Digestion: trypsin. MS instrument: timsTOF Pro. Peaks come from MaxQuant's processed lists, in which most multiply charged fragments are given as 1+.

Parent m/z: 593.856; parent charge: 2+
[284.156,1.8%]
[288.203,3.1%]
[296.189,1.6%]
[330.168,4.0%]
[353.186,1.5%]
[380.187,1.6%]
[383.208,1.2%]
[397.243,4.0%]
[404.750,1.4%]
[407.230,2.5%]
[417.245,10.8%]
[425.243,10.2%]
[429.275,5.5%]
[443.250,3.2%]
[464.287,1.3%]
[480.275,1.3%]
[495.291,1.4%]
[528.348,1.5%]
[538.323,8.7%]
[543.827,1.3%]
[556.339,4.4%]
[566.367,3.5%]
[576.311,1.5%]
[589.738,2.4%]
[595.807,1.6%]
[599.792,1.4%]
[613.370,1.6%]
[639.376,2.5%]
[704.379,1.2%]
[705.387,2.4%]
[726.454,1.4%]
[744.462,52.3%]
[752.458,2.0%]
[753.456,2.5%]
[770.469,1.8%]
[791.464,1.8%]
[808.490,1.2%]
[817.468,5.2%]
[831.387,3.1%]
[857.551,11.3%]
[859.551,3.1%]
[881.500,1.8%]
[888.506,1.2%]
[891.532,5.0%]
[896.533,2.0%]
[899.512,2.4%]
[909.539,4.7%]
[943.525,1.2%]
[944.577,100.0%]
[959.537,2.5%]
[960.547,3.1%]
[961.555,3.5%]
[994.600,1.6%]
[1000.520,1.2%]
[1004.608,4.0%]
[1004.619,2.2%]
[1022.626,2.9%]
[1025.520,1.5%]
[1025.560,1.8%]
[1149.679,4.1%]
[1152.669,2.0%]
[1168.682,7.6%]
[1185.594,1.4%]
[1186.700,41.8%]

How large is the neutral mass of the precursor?
The neutral mass is 1185.697 Da, from (m/z − 1.00728) × 2.

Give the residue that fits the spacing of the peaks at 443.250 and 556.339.
The residue mass of leucine or isoleucine (L/I) is 113.084, which matches the gap of 113.089.

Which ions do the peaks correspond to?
{"944.58": "y7+", "744.46": "y5+", "1186.70": "p+", "857.55": "y6+", "417.25": "y3+", "425.24": "b4-H2O+", "538.32": "b5-H2O+", "429.28": "y6++", "556.34": "b5+", "330.17": "b3+", "443.25": "b4+", "288.20": "y2+", "899.51": "b7+", "752.46": "b6-H2O+", "881.50": "b7-H2O+", "770.47": "b6+", "613.37": "y4-H2O+", "994.60": "b8-H2O+", "726.45": "y5-H2O+", "464.29": "y7-NH3++"}

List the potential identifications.
EISLLK(+86.04)ELR (confidence 90%)

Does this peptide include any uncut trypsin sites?
Missed sites: 0.

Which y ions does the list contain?
y2, y3, y5, y6 and y7.

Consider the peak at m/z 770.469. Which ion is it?
mz=770.469; ion=b6+; description=the first 6 residues (EISLLK), charge 1+

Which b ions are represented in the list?
b3, b4, b5, b6 and b7.